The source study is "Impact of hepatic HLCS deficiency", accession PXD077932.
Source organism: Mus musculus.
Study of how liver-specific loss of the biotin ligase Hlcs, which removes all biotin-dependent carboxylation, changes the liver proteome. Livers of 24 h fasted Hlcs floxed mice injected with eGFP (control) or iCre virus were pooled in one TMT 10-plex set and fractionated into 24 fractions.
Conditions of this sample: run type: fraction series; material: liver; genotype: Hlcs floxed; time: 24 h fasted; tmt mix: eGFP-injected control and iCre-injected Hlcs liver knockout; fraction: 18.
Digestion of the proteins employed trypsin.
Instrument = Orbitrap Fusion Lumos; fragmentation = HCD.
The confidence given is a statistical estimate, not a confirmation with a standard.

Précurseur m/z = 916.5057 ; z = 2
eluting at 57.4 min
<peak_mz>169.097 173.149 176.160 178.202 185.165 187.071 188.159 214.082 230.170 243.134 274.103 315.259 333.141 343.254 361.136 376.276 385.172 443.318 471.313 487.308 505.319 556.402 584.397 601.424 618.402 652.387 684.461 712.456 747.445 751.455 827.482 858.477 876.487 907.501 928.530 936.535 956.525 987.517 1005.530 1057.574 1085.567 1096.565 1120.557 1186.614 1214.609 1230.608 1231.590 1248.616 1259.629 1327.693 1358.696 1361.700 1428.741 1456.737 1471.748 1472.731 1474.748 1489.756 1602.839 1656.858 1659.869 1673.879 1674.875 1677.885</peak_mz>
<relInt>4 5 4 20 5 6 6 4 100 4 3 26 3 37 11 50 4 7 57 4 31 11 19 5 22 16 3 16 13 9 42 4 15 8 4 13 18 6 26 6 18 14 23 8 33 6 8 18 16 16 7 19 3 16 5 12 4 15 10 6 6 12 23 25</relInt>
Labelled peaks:
- 230.170: whole tag
- 471.313: b2
- 376.276: y1
- 827.482: b5
- 343.254: b1
- 1214.609: b8
- 505.319: y2
- 1005.530: y6
- 315.259: a1
- 1120.557: y7
- 618.402: y3
- 584.397: b3
- 1361.700: y9
- 1248.616: y8
- 1085.567: b7
- 956.525: b6
- 712.456: b4
- 1456.737: b10
- 1327.693: b9
- 1489.756: y10
- 876.487: y5
- 747.445: y4
- 1472.731: y10-17
- 556.402: a3
- 907.501: parent-18^2
- 1186.614: a8
- 1231.590: y8-17
- 443.318: a2
- 1230.608: y8-18
- 987.517: y6-18
- 1057.574: a7
- 1471.748: y10-18
- 487.308: y2-18
- 928.530: a6
- 243.134: internal-EL
- 858.477: y5-18
- 1428.741: a10
- 684.461: a4
Match: (tmt)-IQLQDEEELEK(tmt) (very strong)
Modified residues: a TMT 6/10/11-plex tag on the N-terminus and a TMT 6/10/11-plex tag on K11 | Chemical formula: C74[13C]8H136N16[15N]2O28 | Calculated mass: 1830.9981 Da | Share of listed intensity explained: 75% | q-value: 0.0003 | From protein: Cytochrome P450 4A12A (Cyp4a12a, Q91WL5) | Residues: 270-280 | Species: Mus musculus | Order taken from the database: none